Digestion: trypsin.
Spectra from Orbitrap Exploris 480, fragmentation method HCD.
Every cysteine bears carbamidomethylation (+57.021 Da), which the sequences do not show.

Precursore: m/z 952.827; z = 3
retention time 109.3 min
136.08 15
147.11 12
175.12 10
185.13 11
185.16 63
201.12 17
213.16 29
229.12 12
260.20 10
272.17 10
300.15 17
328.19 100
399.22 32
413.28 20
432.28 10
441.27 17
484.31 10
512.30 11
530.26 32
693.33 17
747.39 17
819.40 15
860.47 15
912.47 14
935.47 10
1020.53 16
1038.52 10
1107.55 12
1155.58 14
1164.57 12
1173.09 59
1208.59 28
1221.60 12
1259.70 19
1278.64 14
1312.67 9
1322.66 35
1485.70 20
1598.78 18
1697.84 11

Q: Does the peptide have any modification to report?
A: The answer is no.

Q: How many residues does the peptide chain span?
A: The peptide is 27 residues long.

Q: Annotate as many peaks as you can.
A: 147.11 y1+ | 260.20 y2+ | 432.28 y4+ | 1020.53 y10+ | 1107.55 y11+ | 1221.60 y12+ | 1322.66 y13+ | 1485.70 y14+ | 1598.78 y15+ | 1697.84 y16+ | 1173.09 y22++ | 1208.59 y23++ | 213.16 b2+ | 328.19 b3+ | 441.27 b4+ | 512.30 b5+ | 1164.57 y22-NH3++ | 185.16 a2+ | 413.28 a4+ | 484.31 a5+ | 185.13 internal IA | 201.12 internal DI-CO | 229.12 internal DI | 300.15 internal DIA | 399.22 internal VDIA | 136.08 imm(Y)

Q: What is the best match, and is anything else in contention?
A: LVDIAPEGLNHVLYTNSGSESVETALK
Chance of being right: 0.99
Next best: none close

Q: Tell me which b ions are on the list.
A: b2, b3, b4 and b5.

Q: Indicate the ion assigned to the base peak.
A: Peak at m/z 328.19, assigned b3+: the first 3 residues (LVD), charge 1+.

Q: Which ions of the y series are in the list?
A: y1, y2, y4, y10, y11, y12, y13, y14, y15, y16, y22 and y23.

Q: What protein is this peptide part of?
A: Omega-amino acid--pyruvate aminotransferase (opaB, Q1MDF1, Rhizobium johnstonii), residues 113 to 139 (other genes whose proteins hold it: 10).